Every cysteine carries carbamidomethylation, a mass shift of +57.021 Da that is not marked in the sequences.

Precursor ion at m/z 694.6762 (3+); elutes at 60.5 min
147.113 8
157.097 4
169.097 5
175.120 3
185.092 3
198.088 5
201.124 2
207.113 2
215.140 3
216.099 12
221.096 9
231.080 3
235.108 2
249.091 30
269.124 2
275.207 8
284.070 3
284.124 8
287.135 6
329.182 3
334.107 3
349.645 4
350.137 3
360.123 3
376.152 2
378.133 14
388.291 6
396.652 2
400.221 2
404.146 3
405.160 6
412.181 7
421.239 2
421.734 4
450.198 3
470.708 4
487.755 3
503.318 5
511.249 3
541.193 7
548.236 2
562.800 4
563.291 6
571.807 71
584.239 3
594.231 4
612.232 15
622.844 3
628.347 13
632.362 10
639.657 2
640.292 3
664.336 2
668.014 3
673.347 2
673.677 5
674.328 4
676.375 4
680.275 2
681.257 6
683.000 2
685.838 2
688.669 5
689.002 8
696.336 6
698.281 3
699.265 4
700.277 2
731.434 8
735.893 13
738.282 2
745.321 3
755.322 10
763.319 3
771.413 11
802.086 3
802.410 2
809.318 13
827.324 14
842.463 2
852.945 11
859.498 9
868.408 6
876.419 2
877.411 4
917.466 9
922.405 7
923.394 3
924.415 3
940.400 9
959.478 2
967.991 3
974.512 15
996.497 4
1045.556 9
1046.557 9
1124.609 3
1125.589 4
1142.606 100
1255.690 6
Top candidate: M[Oxidation]TEYASQLPADQVEDIKK
Estimated confidence: 0.99
Formula: C89H144N22O33S
Calculated monoisotopic mass: 2080.9987 Da
Mass error: +3.9 ppm
Explained intensity: 79%
Protein match: Hsp-6 (WBGene00094658, A0A2A6BZN4)
Location: 570-587
Order taken from the database: D11-Q12
Interpreted peaks: [(147.113, "y(1)+ +K"), (275.207, "y(2)+ +K"), (388.291, "y(3)+ +I"), (503.318, "y(4)+ +D"), (632.362, "y(5)+ +E"), (731.434, "y(6)+ +V"), (974.512, "y(8)+ +DQ"), (1045.556, "y(9)+ +A"), (1142.606, "y(10)+ +P"), (571.807, "y(10)++"), (1255.690, "y(11)+ +L"), (628.347, "y(11)++"), (735.893, "y(13)++ +SQ"), (771.413, "y(14)++ +A"), (852.945, "y(15)++ +Y"), (917.466, "y(16)++ +E"), (967.991, "y(17)++ +T"), (249.091, "b(2)+ +M[Oxidation]T"), (378.133, "b(3)+ +E"), (541.193, "b(4)+ +Y"), (612.232, "b(5)+ +A"), (699.265, "b(6)+ +S"), (827.324, "b(7)+ +Q"), (940.400, "b(8)+ +L"), (842.463, "y(7)-NH3+"), (421.239, "y(7)-H2O++"), (421.734, "y(7)-NH3++"), (1125.589, "y(10)-NH3+"), (562.800, "y(10)-H2O++"), (563.291, "y(10)-NH3++"), (959.478, "y(17)-NH3++"), (185.092, "b(2)-CH4SO+"), (231.080, "b(2)-H2O+"), (360.123, "b(3)-H2O+"), (548.236, "b(5)-CH4SO+"), (681.257, "b(6)-H2O+"), (809.318, "b(7)-H2O+"), (922.405, "b(8)-H2O+"), (221.096, "a(2)+"), (350.137, "a(3)+"), (584.239, "a(5)+"), (688.669, "parent-H2O+++"), (689.002, "parent-NH3+++"), (169.097, "internal PA"), (198.088, "internal SQ-H2O"), (207.113, "internal YA-CO"), (216.099, "internal SQ"), (235.108, "internal YA"), (269.124, "internal ASQ-H2O"), (284.124, "internal PAD"), (287.135, "internal ASQ"), (329.182, "internal SQL"), (400.221, "internal ASQL"), (412.181, "internal PADQ"), (450.198, "internal YASQ"), (511.249, "internal PADQV"), (640.292, "internal PADQVE"), (1046.557, "y(9)+ isotope")]

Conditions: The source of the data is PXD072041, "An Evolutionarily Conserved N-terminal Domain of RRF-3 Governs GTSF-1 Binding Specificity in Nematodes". The study's record names Caenorhabditis briggsae and Pristionchus pacificus. Experimental condition: material: whole animals (gravid adults); genotype: wild type; treatment: IgG control (rabbit IgG); time: adult; extract: immunoprecipitation. The proteins underwent trypsin digestion. How were the spectra acquired? On Q Exactive Plus, using HCD.